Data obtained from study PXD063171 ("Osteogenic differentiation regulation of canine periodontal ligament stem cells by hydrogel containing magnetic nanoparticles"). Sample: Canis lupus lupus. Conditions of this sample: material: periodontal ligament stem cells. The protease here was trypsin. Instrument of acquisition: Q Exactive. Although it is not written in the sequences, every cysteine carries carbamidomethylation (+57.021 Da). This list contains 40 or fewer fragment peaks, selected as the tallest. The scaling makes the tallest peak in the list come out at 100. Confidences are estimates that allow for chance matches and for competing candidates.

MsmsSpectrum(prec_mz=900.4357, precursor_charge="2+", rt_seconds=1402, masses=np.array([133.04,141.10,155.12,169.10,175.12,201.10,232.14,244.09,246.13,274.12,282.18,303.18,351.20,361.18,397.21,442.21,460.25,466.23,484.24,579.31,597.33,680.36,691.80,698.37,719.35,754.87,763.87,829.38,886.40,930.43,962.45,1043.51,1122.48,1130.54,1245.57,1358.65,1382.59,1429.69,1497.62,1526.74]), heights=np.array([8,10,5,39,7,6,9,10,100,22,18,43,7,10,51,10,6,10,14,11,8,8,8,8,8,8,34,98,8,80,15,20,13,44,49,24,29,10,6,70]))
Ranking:
1. CIPALDSITPANEDQR | 0.99
Elemental formula: C74H122N22O28S
Error: +2.7 ppm
Matched intensity: 82%
Cleavages seen: 10 of 15
Source protein: 60 kDa heat shock protein, mitochondrial (HspD1, A0A9E7V458)
Location: 447-462
Taxon: Canis lupus
Matched peaks:
* 175.12 = y1
* 303.18 = y2
* 829.38 = y7
* 930.43 = y8
* 1043.51 = y9
* 1130.54 = y10
* 1245.57 = y11
* 1358.65 = y12
* 1429.69 = y13
* 1526.74 = y14
* 763.87 = y14^2
* 274.12 = b2
* 442.21 = b4
* 754.87 = y14-H2O^2
* 133.04 = a1
* 246.13 = a2
* 141.10 = int(PA-CO)
* 169.10 = int(PA)
* 244.09 = int(NE)
* 282.18 = int(IPA)
* 397.21 = int(PALD)
* 484.24 = int(PALDS)
* 597.33 = int(PALDSI)